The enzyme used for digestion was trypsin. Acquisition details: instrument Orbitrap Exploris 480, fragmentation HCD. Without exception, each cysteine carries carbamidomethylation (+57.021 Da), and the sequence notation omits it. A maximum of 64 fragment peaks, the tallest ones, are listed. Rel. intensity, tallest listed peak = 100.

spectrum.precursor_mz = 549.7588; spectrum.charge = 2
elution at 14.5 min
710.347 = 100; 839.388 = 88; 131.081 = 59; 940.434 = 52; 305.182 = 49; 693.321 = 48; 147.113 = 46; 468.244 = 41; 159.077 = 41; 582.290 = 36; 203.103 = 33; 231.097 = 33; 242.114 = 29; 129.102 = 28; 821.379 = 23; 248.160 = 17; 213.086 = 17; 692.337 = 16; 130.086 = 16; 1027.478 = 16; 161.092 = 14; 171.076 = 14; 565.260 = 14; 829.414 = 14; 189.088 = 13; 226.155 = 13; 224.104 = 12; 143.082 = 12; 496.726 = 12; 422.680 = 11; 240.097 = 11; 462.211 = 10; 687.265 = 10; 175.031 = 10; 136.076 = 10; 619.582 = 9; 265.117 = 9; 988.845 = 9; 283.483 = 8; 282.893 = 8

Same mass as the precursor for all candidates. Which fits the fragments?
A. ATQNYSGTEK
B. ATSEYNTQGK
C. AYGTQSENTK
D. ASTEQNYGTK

D - ASTEQNYGTK. b and y ions matched to peaks: 2 for A, 4 for B, 3 for C and 10 for D.

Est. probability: 0.99
Peak identities:
m/z 129.102: y1-H2O
m/z 130.086: y1-NH3
m/z 131.081: a2
m/z 136.076: imm Y
m/z 147.113: y1
m/z 159.077: b2
m/z 161.092: int. ST-CO
m/z 171.076: int. ST-H2O
m/z 189.088: int. ST
m/z 203.103: int. TE-CO
m/z 213.086: int. TE-H2O
m/z 231.097: int. TE
m/z 242.114: b3-H2O
m/z 248.160: y2
m/z 305.182: y3
m/z 462.211: y8-NH3^2+
m/z 468.244: y4
m/z 565.260: y5-NH3
m/z 582.290: y5
m/z 692.337: y6-H2O
m/z 693.321: y6-NH3
m/z 710.347: y6
m/z 821.379: y7-H2O
m/z 839.388: y7
m/z 940.434: y8
m/z 1027.478: y9